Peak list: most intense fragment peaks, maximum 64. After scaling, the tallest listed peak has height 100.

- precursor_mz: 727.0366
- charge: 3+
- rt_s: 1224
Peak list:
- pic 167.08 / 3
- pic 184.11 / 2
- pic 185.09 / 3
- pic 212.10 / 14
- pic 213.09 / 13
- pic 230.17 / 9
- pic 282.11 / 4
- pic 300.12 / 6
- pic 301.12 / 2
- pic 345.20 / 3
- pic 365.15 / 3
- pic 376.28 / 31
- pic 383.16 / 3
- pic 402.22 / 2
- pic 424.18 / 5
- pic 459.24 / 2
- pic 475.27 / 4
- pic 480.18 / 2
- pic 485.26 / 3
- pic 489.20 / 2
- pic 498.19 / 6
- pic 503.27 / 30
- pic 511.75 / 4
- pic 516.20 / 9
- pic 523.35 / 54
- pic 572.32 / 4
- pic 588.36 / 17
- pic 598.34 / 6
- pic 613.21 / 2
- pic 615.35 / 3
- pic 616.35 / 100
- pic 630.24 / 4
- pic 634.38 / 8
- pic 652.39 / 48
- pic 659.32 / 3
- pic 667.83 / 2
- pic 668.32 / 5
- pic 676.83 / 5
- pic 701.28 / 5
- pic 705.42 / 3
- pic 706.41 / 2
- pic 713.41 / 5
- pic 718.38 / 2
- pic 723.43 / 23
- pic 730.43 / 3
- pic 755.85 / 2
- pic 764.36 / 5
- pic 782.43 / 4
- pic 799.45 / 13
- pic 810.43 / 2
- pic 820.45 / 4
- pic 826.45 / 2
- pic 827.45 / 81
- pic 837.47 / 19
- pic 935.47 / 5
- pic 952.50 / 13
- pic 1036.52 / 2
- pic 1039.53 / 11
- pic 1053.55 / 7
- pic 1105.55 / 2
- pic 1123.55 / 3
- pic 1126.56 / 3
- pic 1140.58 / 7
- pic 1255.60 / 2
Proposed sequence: (+229.16)-DGTLPNPDSTDNAEFK(+229.16)
Confidence in the match: near certain, 99%
PTMs: a TMT 6/10/11-plex tag on the N-terminus and a TMT 6/10/11-plex tag on K16; Mass error: +1.5 ppm; Intensity explained: 90%; Cleavages seen: 15 of 15; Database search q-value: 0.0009; Protein match: Adenosylhomocysteinase (CHLRE_03g204250v5, A8IXE0); Protein positions: 159-174; Taxon: Chlamydomonas reinhardtii; Order taken from the database: none
Peak assignments: y1 = 376.28 | y2 = 523.35 | y3 = 652.39 | y4 = 723.43 | y5 = 837.47 | y6 = 952.50 | y7 = 1053.55 | y8 = 1140.58 | y9 = 1255.60 | y10++ = 676.83 | b1 = 345.20 | b2 = 402.22 | b3 = 503.27 | b4 = 616.35 | b5 = 713.41 | b6 = 827.45 | b8 = 1039.53 | b9 = 1126.56 | y3-H2O = 634.38 | y4-H2O = 705.42 | y5-NH3 = 820.45 | y6-NH3 = 935.47 | y7-NH3 = 1036.52 | y8-NH3 = 1123.55 | y10-H2O++ = 667.83 | y10-NH3++ = 668.32 | b3-H2O = 485.26 | b4-H2O = 598.34 | a3 = 475.27 | a4 = 588.36 | a6 = 799.45 | internal PN-CO = 184.11 | internal PD-CO = 185.09 | internal PN = 212.10 | internal PD = 213.09 | internal PDS-H2O = 282.11 | internal PDS = 300.12 | internal DNA = 301.12 | internal PNPD = 424.18 | internal PDSTD = 516.20 | internal PDSTDN = 630.24 | cleaved tag = 230.17

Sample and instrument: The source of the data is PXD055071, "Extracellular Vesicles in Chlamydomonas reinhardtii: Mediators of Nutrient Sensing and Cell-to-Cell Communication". Origin (species): Chlamydomonas reinhardtii. The sample: material: extracellular vesicles from culture medium. Enzymatic digestion was performed using trypsin. Recorded with HCD fragmentation (instrument: Orbitrap Fusion).